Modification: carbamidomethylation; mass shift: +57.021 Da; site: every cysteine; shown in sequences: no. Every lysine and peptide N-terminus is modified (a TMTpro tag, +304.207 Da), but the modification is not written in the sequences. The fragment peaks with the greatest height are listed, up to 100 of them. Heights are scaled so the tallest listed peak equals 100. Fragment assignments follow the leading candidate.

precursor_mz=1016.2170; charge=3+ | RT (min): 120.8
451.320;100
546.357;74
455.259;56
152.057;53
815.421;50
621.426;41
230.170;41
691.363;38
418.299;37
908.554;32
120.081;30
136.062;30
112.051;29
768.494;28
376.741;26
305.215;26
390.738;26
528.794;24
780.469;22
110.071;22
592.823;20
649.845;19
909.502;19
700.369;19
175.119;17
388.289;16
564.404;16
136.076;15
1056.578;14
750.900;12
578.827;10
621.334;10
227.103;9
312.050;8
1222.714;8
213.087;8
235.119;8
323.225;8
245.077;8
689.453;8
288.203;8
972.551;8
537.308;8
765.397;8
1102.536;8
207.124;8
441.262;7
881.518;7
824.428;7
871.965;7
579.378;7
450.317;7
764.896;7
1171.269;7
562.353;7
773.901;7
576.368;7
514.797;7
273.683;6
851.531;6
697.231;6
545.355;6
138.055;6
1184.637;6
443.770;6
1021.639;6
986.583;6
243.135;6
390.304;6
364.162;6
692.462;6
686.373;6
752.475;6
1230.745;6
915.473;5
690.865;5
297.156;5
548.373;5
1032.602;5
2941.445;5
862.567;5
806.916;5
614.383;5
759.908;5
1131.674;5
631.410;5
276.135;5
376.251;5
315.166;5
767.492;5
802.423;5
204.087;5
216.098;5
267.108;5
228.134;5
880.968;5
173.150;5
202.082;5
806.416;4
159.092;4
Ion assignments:
m/z 451.320: y1
m/z 564.404: y2
m/z 621.426: y3
m/z 768.494: y4
m/z 972.551: y6
m/z 418.299: b1
m/z 546.357: b2
m/z 780.469: b4
m/z 390.738: b4²⁺
m/z 455.259: b5²⁺
m/z 1056.578: b6
m/z 528.794: b6²⁺
m/z 1184.637: b7
m/z 592.823: b7²⁺
m/z 621.334: b8²⁺
m/z 649.845: b9²⁺
m/z 700.369: b10²⁺
m/z 773.901: b11²⁺
m/z 824.428: b12²⁺
m/z 880.968: b13²⁺
m/z 851.531: y5-CH4SO
m/z 908.554: y6-CH4SO
m/z 1021.639: y7-CH4SO
m/z 1222.714: y9-CH4SO
m/z 691.363: b10-H2O²⁺
m/z 764.896: b11-H2O²⁺
m/z 815.421: b12-H2O²⁺
m/z 871.965: b13-H2O²⁺
m/z 915.473: b14-H2O²⁺
m/z 390.304: a1
m/z 752.475: a4
m/z 202.082: int SN
m/z 207.124: int PH-CO
m/z 216.098: int GGT
m/z 228.134: int NL
m/z 235.119: int PH
m/z 267.108: int HE
m/z 276.135: int FQ
m/z 297.156: int ISN-H2O
m/z 315.166: int ISN
m/z 364.162: int PHE
m/z 110.071: imm(H)
m/z 120.081: imm(F)
m/z 305.215: tag ion
m/z 765.397: b11-H2O²⁺ 13C
Top candidate: LQPHEFQGGTFTISNLGM[Oxidation]FGIK (confidence 0.99)
Theoretical neutral mass: 3045.6243 Da | Precursor error: +1.6 ppm | Cleavages seen: 17 of 21 | Protein: Dihydrolipoyllysine-residue acetyltransferase component of pyruvate dehydrogenase complex, mitochondrial (DLAT, P10515) | Organism: Homo sapiens | Precursor neutral mass: 3045.629 Da | Order not fixed by the main ion series: P3-H4, S14-L16, G17-M18

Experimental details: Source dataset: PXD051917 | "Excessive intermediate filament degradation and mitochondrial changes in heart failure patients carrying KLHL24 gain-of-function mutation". Sample origin: Homo sapiens. Proteolysis: trypsin. Note that the data were acquired on Orbitrap Exploris 480 with HCD fragmentation.